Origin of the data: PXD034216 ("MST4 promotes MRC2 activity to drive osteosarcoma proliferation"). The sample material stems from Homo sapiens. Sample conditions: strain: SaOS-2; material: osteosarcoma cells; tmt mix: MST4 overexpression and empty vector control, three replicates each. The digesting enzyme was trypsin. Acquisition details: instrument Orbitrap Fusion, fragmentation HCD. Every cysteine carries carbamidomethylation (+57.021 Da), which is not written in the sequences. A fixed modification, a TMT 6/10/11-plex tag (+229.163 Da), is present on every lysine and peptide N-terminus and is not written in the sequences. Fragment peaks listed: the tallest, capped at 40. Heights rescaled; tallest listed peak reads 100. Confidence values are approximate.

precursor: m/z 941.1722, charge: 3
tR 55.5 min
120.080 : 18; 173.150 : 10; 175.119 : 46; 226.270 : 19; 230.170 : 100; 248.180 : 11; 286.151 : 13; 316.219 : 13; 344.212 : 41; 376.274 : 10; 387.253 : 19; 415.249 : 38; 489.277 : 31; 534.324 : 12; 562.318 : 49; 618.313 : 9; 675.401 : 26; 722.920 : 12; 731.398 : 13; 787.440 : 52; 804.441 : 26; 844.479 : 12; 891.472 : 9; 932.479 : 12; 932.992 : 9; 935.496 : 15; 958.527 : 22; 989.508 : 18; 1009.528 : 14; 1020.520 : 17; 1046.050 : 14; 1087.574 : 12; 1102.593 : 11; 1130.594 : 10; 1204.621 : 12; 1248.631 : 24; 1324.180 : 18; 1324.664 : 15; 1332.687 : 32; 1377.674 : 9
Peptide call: NAFLESELDEKENLLESVQR
Confidence: 99%
Elemental formula: C117[13C]8H203N29[15N]2O42 | Error: +1.3 ppm | Matched intensity: 86% | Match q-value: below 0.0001 | From protein: Nuclear distribution protein nudE homolog 1 (NDE1, Q9NXR1)
Ion assignments: 175.119 = y1, 489.277 = y4, 618.313 = y5, 731.398 = y6, 844.479 = y7, 958.527 = y8, 1087.574 = y9, 722.920 = y10++, 787.440 = y11++, 1009.528 = y15++, 1130.594 = y17++, 344.212 = b1, 415.249 = b2, 562.318 = b3, 675.401 = b4, 804.441 = b5, 891.472 = b6, 1020.520 = b7, 1248.631 = b9, 1377.674 = b10, 932.479 = b12++, 989.508 = b13++, 1046.050 = b14++, 1102.593 = b15++, 1324.180 = b19++, 286.151 = y2-NH3, 316.219 = a1, 387.253 = a2, 534.324 = a3, 935.496 = precursor-NH3+++, 120.080 = Imm-F, 230.170 = tag ion